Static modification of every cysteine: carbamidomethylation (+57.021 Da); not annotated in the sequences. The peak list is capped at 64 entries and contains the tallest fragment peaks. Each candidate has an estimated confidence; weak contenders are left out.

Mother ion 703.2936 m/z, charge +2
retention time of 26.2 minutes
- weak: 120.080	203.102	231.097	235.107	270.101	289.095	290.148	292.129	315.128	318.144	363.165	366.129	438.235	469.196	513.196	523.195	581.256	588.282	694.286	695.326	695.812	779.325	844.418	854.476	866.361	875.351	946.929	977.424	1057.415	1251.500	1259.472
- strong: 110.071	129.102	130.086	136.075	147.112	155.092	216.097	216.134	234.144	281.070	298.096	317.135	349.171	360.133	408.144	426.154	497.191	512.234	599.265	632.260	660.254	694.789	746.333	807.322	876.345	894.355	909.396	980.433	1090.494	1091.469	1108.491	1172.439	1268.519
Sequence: HCQAYFSYDSK (confidence 99%)
Mods: only the fixed ones | Chemical formula: C62H84N16O20S | Share of listed intensity explained: 83% | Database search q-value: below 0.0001 | Neutral mass: 1404.573 Da
Ion assignments:
- 110.071: imm. H
- 120.080: imm. F
- 129.102: y1-H2O
- 130.086: y1-NH3
- 136.075: imm. Y
- 147.112: y1
- 216.134: y2-H2O
- 234.144: y2
- 235.107: internal AY
- 270.101: a2
- 289.095: internal CQ
- 298.096: b2
- 349.171: y3
- 360.133: internal CQA
- 363.165: internal QAY
- 366.129: internal SYD
- 408.144: b3-H2O
- 426.154: b3
- 469.196: a4
- 497.191: b4
- 512.234: y4
- 513.196: internal FSYD
- 523.195: internal CQAY
- 581.256: y5-H2O
- 599.265: y5
- 632.260: a5
- 660.254: b5
- 694.286: p-H2O 2+
- 746.333: y6
- 779.325: a6
- 807.322: b6
- 866.361: a7
- 876.345: b7-H2O
- 894.355: b7
- 909.396: y7
- 980.433: y8
- 1057.415: b8
- 1091.469: y9-NH3
- 1108.491: y9
- 1172.439: b9
- 1251.500: y10-NH3
- 1259.472: b10
- 1268.519: y10

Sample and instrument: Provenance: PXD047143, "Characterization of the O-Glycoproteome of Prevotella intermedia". The analysed material came from Prevotella intermedia ATCC 25611 = DSM 20706. The sample: strain: ATCC 25611. The protease here was trypsin. The instrument was Orbitrap Fusion Lumos.